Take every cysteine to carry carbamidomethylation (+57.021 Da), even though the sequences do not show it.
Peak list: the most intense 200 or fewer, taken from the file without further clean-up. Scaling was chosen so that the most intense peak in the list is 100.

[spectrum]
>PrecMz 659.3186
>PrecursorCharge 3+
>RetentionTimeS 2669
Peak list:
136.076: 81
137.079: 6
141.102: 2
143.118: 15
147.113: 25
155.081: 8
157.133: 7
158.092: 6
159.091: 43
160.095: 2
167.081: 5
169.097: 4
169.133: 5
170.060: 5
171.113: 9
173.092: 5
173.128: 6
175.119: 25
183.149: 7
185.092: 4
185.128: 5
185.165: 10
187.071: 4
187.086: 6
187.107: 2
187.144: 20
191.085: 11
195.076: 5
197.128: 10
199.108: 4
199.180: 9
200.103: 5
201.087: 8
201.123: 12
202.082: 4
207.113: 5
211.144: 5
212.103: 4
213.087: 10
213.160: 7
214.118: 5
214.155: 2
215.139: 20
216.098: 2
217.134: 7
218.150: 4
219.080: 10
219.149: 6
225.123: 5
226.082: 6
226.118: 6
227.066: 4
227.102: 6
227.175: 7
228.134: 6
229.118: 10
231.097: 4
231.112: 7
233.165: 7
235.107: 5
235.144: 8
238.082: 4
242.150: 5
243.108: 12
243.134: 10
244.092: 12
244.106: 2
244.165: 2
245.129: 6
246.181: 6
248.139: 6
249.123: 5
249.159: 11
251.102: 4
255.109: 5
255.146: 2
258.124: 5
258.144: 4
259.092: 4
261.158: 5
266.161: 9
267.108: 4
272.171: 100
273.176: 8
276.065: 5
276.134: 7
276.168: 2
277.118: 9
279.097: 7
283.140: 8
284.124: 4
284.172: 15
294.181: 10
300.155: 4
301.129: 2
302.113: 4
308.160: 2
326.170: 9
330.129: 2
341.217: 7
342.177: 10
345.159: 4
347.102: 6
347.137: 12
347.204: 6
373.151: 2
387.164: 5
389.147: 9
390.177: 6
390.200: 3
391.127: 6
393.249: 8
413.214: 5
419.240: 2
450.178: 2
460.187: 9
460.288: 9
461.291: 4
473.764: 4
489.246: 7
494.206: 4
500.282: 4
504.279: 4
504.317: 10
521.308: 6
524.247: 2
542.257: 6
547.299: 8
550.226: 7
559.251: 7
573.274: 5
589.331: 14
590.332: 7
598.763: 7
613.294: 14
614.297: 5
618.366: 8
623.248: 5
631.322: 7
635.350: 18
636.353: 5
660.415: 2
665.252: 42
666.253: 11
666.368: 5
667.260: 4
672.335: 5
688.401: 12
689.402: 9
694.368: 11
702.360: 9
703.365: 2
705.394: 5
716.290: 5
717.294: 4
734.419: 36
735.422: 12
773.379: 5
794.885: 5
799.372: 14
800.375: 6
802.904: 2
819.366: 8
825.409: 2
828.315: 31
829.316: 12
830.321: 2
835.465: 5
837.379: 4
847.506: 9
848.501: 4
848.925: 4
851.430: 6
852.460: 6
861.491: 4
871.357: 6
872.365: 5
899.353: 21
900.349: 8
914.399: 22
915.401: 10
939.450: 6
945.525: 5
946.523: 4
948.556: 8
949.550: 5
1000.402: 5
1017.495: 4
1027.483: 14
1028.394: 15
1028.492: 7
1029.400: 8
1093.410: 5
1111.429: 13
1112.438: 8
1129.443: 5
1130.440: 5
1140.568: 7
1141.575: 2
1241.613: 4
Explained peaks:
m/z 147.113: y_1 +K
m/z 246.181: y_2 +V
m/z 393.249: y_3 +F
m/z 197.128: y_3^2
m/z 521.308: y_4 +Q
m/z 261.158: y_4^2
m/z 635.350: y_5 +N
m/z 734.419: y_6 +V
m/z 847.506: y_7 +I
m/z 948.556: y_8 +T
m/z 387.164: b_3 +DRD
m/z 550.226: b_4 +Y
m/z 665.252: b_5 +D
m/z 828.315: b_6 +Y
m/z 899.353: b_7 +A
m/z 450.178: b_7^2
m/z 1028.394: b_8 +E
m/z 1129.443: b_9 +T
m/z 504.279: y_4-17
m/z 255.109: b_2-17
m/z 1111.429: b_9-18
m/z 871.357: a_7
m/z 1000.402: a_8
m/z 342.177: int. VNQ
m/z 390.177: int. NQF
m/z 489.246: int. VNQF
m/z 136.076: imm. Y
m/z 137.079: imm. Y M+1
m/z 636.353: y_5 M+1
m/z 666.253: b_5 M+1
m/z 667.260: b_5 M+2
m/z 735.422: y_6 M+1
m/z 829.316: b_6 M+1
m/z 830.321: b_6 M+2
m/z 872.365: a_7 M+1
m/z 900.349: b_7 M+1
m/z 1029.400: b_8 M+1
m/z 1112.438: b_9-18 M+1
m/z 1130.440: b_9 M+1
Peptide: DRDYDYAETIVNQFVK
Confidence: 99%
Modifications: none; Theoretical neutral mass: 1974.9323 Da; Mass error: +0.8 ppm; Explained intensity: 29%; Backbone bonds with an ion: 13 of 15; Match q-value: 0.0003; Neutral mass: 1974.934 Da; Residues the ladder does not order: D1-D3
Looks chimeric with: RYVQFMGGWFSNPIFK, 3+, precursor 659.67. Ions: y_2 294.181, b_3 419.240, y_4 504.317, b_4 547.299, b_5 694.368, y_6 705.394, b_6 825.409, y_7 852.460, b_8 939.450

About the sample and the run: Proteolytic enzyme: trypsin. Spectra from Q Exactive, fragmentation method HCD.